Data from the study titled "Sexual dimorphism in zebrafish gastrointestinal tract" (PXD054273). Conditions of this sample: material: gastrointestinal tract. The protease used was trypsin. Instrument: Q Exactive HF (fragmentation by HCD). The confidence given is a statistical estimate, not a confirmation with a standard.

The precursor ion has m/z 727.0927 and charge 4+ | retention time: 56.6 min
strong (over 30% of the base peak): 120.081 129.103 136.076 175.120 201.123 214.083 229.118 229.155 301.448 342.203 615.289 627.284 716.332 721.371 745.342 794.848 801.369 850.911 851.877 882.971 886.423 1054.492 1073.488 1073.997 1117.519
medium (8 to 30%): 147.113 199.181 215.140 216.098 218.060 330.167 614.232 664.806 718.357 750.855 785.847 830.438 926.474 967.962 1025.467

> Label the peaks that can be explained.
Y immonium (136.076), y1 (175.120), a2 (201.123), int(GC[+57.0215]) (218.060), b2 (229.118), b3 (342.203), y5 (615.289), y19^3 (716.332), y20^3 (745.342), y13^2 (750.855), y14^2 (801.369), y15^2 (850.911), y16^2 (886.423), y17^2 (967.962), y18^2 (1025.467), y9 (1054.492), y19^2 (1073.997), y20^2 (1117.519)

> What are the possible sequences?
{"LDILGC[+57.0215]SPDYAVTC[+57.0215]SAKPNLDHSTDR": "99%"}

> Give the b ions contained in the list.
b2 and b3.

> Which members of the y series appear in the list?
y1, y5, y9, y13, y14, y15, y16, y17, y18, y19 and y20.